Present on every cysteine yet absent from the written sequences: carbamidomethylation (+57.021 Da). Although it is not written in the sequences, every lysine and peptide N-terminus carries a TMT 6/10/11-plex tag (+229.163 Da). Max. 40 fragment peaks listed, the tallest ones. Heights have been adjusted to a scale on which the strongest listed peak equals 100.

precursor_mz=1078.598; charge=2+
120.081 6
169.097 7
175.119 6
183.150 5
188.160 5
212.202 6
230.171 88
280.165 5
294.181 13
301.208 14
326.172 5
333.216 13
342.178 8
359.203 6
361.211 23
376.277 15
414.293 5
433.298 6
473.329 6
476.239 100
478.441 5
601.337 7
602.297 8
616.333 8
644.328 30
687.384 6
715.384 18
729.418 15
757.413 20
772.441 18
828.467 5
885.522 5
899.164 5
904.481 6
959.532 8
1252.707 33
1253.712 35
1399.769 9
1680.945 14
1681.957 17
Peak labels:
175.119: y1
359.203: y3
959.532: y9
1252.707: y12
1399.769: y13
1680.945: y16
361.211: b1
476.239: b2
644.328: b4
757.413: b5
904.481: b6
342.178: y3-NH3
333.216: a1
616.333: a4
729.418: a5
169.097: int. PA
294.181: int. PPV
601.337: int. PLFSGV
120.081: imm F
230.171: cleaved tag
1253.712: y12 isotope
1681.957: y16 isotope
First choice: MDPALFPPVPLFSGVPSR [strong]
Mods: only the fixed ones | Calculated monoisotopic mass: 2155.1703 Da | Organism: Mus musculus | Measured neutral mass: 2155.181 Da | Order not fixed by the main ion series: P3-A4, P7-V9, P10-V15, P16-S17

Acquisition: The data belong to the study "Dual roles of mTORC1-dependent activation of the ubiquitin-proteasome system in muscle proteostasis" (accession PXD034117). The sample was prepared from Mus musculus. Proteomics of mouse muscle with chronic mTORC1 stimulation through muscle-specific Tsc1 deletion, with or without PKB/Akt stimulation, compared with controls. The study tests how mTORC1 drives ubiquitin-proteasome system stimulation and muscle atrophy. Conditions of this sample: material: skeletal muscle. enzyme=trypsin. Recorded on Q Exactive HF.